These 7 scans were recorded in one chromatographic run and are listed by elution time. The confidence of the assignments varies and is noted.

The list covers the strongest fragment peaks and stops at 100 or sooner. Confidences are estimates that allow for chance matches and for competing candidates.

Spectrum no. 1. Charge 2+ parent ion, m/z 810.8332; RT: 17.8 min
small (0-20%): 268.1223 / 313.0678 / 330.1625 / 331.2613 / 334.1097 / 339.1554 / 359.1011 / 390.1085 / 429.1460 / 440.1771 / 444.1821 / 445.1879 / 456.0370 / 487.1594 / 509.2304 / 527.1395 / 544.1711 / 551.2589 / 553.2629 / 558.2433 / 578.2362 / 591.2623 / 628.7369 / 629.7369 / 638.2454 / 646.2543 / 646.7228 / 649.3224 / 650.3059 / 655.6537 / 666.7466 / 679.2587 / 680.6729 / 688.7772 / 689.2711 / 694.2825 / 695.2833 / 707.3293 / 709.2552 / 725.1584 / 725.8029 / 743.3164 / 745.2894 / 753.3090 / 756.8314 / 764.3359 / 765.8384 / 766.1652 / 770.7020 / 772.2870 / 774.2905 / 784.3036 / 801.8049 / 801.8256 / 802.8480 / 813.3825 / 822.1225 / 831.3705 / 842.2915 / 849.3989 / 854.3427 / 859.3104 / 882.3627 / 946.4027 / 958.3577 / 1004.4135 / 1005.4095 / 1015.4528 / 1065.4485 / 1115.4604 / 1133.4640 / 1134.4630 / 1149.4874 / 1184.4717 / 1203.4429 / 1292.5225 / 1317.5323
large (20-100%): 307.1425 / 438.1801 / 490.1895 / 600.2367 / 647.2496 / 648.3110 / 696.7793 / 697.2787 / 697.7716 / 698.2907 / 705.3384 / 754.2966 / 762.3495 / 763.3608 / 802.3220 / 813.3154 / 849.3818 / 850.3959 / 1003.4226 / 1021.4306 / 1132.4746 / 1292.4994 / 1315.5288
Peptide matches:
1) IDT[-18.0106]C[+57.0215]QGDSGGPLMC[+57.0215]K 65%
2) IDTC[+57.0215]QGD[-18.0106]SGGPLMC[+57.0215]K 15%
3) ID[-18.0106]TC[+57.0215]QGDSGGPLMC[+57.0215]K 5%
Assignments, assuming the first: y10 (1021.4306) | y2 (307.1425) | y13²⁺ (696.7793) | y3 (438.1801) | y11-NH3 (1132.4746) | y5 (648.3110) | y10-H2O (1003.4226) | y14²⁺ (754.2966) | p-NH3²⁺ (802.3220) | y6 (705.3384) | y12-NH3 (1292.4994) | y7 (762.3495) | b5 (600.2367) | y11 (1149.4874) | y9-H2O (946.4027) | b8 (859.3104) | y12-H2O²⁺ (646.2543) | y14-H2O²⁺ (745.2894) | b7 (772.2870) | y8 (849.3989) | y10-NH3 isotope (1005.4095) | int. T[-18.0106]C[+57.0215]QG (429.1460) | p-H2O²⁺ (801.8256) | y10-NH3 (1004.4135) | y8-H2O (831.3705) | y4 (551.2589) | b8-NH3 (842.2915)

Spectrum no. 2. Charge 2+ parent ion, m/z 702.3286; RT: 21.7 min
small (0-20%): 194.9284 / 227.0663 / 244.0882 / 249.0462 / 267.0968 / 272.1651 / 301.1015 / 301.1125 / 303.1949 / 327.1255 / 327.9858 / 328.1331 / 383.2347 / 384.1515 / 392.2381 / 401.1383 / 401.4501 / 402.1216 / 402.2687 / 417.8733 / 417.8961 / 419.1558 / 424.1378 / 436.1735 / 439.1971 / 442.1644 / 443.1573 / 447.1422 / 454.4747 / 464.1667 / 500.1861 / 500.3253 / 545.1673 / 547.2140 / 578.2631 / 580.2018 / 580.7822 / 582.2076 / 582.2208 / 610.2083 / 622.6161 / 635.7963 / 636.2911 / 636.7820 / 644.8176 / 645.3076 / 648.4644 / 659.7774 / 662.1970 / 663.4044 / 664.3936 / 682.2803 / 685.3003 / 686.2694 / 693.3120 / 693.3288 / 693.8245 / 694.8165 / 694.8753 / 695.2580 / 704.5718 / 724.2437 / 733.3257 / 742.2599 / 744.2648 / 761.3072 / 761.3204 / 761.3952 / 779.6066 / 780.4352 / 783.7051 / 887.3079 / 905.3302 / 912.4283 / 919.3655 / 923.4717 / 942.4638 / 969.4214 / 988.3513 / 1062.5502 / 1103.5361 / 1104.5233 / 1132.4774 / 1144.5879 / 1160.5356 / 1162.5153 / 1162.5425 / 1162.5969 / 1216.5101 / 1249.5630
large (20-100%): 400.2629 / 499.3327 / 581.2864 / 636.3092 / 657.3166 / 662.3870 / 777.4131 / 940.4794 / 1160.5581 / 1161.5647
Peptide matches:
1) NQ[+0.9840]GYYDYVKPR 55%
2) N[+0.9840]QGYYDYVKPR 45%
Assignments, assuming the first: y6 (777.4131) | y7 (940.4794) | y9 isotope (1161.5647) | y9 (1160.5581) | y5 (662.3870) | y10-H2O²⁺ (636.3092) | y4 (499.3327) | y3 (400.2629) | y3-NH3 (383.2347) | p-NH3²⁺ (693.8245) | b7-H2O (887.3079) | b3 (301.1125) | b2 (244.0882) | y10²⁺ (645.3076) | y8 (1103.5361) | b6-H2O (724.2437) | b5-NH3 (610.2083) | b4-NH3 (447.1422) | y9²⁺ (580.7822) | p-H2O²⁺ (693.3288) | int. GYY (384.1515) | y7-NH3 (923.4717) | b7 (905.3302) | b9 (1132.4774) | b4 (464.1667) | y2 (272.1651) | b2-NH3 (227.0663) | b6 (742.2599) | y10-NH3²⁺ (636.7820)

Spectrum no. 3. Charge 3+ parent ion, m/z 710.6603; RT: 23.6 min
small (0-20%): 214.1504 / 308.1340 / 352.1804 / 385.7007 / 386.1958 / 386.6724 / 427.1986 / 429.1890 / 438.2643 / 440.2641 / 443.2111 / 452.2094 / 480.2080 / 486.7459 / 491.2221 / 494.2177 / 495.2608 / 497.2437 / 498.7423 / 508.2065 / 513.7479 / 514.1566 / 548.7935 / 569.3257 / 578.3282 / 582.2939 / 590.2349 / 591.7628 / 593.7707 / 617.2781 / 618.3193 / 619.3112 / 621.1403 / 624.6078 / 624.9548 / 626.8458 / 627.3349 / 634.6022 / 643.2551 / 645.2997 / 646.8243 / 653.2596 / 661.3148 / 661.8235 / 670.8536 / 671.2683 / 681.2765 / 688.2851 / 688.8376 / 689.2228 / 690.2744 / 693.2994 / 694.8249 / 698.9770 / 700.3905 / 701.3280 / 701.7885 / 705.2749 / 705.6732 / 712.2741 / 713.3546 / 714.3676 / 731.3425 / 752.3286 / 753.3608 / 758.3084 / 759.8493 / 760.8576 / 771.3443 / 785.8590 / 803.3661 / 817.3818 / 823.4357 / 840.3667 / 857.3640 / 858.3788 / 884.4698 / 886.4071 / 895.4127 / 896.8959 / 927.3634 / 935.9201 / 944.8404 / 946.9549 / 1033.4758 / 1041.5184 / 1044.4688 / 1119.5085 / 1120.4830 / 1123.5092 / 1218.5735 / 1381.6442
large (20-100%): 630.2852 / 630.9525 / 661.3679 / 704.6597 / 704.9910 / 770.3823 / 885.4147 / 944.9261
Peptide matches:
1) QLPGESHYVSFDGSNHSIR 90%
Modified residues: none; Monoisotopic mass: 2128.9926 Da; Residues whose order the peaks leave open: Q1-L2, P3-E5, S10-F11, S14-R19
Assignments: y17²⁺ (944.9261) | p-NH3³⁺ (704.9910) | y17³⁺ (630.2852) | y8 (885.4147) | y7 (770.3823) | p-H2O³⁺ (704.6597) | y10 (1119.5085) | y6 (713.3546) | b7-H2O (731.3425) | y17-H2O²⁺ (935.9201) | y11 (1218.5735) | y14²⁺ (803.3661) | y8²⁺ (443.2111) | y13²⁺ (759.8493) | y7²⁺ (385.7007) | y7-NH3 (753.3608) | b9-H2O²⁺ (497.2437) | a2 (214.1504) | y4-NH3 (495.2608) | y12 (1381.6442)

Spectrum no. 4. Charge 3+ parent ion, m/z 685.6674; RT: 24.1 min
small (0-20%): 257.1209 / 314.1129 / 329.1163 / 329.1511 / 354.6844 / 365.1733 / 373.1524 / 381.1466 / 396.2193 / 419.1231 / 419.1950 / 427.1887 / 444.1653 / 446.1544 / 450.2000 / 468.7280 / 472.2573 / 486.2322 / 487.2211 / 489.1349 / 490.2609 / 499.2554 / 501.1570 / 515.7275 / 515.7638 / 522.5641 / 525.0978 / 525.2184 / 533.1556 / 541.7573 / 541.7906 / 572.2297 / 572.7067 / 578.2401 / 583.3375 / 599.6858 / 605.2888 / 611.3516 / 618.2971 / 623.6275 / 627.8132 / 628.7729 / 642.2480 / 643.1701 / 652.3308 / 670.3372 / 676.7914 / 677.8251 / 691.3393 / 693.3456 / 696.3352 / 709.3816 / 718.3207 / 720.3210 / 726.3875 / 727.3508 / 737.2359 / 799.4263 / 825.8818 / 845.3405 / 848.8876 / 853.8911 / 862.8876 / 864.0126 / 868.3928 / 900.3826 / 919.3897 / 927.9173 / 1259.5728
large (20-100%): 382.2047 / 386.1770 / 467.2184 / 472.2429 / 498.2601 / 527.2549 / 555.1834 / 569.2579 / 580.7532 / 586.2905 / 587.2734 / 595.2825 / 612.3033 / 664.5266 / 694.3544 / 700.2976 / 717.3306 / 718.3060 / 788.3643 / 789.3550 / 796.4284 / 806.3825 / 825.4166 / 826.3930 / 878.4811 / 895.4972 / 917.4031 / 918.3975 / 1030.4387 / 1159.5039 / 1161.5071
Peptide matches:
1) AIQQGINAVNQEAMN[-17.0265]NTQK 65%
Assignments: b8 (796.4284) | y5 (587.2734) | y7 (789.3550) | b5 (498.2601) | y10²⁺ (580.7532) | y8 (918.3975) | b9 (895.4972) | b9-NH3 (878.4811) | y7-H2O²⁺ (386.1770) | y8-H2O (900.3826) | y6 (718.3207) | y4-H2O (472.2573) | y11 (1259.5728) | y4 (490.2609) | b6 (611.3516)

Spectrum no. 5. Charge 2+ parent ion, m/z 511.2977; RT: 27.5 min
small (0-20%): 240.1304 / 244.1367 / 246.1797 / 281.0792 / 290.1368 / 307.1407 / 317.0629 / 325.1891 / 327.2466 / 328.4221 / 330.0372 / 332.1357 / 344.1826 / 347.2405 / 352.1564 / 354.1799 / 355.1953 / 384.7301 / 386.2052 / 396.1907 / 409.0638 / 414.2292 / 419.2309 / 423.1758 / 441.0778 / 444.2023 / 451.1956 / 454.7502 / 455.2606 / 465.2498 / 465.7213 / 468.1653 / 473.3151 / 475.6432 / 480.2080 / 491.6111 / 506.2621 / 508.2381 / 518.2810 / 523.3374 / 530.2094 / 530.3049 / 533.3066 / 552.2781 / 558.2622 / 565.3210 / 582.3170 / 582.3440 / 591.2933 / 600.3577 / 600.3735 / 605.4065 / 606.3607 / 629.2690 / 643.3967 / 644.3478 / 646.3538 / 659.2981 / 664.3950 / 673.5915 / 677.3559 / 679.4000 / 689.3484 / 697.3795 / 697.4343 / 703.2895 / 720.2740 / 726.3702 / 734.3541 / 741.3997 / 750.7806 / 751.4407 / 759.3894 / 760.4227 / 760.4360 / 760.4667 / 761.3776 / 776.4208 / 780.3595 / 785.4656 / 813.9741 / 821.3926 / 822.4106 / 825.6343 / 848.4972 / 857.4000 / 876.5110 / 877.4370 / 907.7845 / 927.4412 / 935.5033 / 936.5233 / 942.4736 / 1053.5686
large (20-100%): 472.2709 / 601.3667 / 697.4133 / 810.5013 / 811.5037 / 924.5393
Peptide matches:
1) PNLPKPEVK 99%
Modified residues: none; Monoisotopic mass: 1020.5968 Da; Residues whose order the peaks leave open: P6-E7, V8-K9
Assignments: y4 (472.2709) | y8 (924.5393) | y7 (810.5013) | b3 (325.1891) | b7-NH3 (759.3894) | b7 (776.4208) | y6 (697.4343) | y2 (246.1797) | y6-H2O (679.4000) | b5-NH3 (533.3066) | int. KPE (355.1953) | y5 (600.3735)

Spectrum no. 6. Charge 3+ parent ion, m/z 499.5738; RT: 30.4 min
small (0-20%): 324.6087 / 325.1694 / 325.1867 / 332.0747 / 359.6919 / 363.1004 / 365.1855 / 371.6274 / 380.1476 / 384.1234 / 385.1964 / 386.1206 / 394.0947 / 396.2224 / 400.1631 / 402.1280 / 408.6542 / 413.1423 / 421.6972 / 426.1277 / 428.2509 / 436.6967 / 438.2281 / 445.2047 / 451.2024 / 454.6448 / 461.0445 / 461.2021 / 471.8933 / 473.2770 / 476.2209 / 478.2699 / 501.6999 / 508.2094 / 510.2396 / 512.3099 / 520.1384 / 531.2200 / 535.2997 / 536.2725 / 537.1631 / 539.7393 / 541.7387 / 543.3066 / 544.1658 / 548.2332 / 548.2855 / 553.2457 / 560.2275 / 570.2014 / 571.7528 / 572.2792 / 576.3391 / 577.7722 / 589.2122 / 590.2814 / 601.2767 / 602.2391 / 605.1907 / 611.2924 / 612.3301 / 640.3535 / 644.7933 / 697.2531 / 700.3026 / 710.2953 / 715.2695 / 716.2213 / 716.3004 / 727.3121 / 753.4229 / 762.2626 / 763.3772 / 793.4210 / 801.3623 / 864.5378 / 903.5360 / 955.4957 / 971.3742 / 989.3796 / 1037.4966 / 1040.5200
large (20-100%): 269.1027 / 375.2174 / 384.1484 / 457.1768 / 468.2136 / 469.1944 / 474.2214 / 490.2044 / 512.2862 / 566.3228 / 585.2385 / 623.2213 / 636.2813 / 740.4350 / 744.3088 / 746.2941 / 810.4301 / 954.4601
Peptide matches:
1) GFDHMVGLQHVEK 35%
Assignments: y3 (375.2174) | b7 (744.3088) | y4 (512.2862) | b4 (457.1768) | b10-NH3²⁺ (553.2457) | b11²⁺ (611.2924) | y6 (753.4229) | y5 (640.3535) | y7-NH3 (793.4210)

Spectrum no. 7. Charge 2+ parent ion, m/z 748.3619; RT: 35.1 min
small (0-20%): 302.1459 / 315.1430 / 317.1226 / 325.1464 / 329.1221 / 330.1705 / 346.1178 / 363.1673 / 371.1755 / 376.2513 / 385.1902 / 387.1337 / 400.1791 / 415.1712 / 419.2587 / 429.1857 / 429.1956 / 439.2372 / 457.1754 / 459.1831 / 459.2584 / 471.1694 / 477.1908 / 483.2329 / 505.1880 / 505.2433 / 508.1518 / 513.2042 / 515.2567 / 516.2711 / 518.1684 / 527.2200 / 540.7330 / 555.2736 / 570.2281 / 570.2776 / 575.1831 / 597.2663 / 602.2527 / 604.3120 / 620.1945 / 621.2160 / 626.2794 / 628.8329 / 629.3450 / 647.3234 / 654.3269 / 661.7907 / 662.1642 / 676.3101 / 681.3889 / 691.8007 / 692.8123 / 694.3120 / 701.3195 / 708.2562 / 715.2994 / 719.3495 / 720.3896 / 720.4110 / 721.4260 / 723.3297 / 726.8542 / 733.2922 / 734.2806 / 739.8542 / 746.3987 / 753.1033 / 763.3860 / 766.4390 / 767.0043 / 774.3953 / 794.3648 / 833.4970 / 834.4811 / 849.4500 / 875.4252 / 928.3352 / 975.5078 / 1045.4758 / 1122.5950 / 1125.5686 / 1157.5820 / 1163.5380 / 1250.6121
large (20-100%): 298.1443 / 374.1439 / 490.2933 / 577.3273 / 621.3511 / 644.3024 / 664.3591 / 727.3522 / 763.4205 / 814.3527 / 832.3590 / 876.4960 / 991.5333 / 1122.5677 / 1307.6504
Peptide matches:
1) GMGGAMDLVSSAK[+43.0058]TK 85%
Modified residues: carbamylation on K13; Monoisotopic mass: 1494.7170 Da; Residues whose order the peaks leave open: G1-M2, G4-A5, K13-K15
Assignments: y6 (664.3591) | y9 (991.5333) | y7 (763.4205) | y8 (876.4960) | y10 (1122.5677) | y5 (577.3273) | y4 (490.2933) | y13 (1307.6504) | b5 (374.1439) | b9-H2O (814.3527) | b9 (832.3590) | b8 (733.2922) | a6 (477.1908) | y7-NH3 (746.3987) | y3 (419.2587) | y13²⁺ (654.3269) | y12 (1250.6121) | b6 (505.1880) | int. MGGA (317.1226) | y6-NH3 (647.3234) | p-NH3²⁺ (739.8542)

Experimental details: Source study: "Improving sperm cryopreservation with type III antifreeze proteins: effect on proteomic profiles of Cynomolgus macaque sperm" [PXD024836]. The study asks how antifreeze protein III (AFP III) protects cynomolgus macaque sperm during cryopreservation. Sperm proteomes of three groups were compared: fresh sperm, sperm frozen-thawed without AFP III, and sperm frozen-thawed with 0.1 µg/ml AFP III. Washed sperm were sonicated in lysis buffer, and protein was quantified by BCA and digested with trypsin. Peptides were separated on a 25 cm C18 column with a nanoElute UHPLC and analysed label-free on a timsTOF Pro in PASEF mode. Sample conditions: organism: Macaca fascicularis; material: sperm. Peptides were produced with trypsin as the protease. Measured on timsTOF Pro.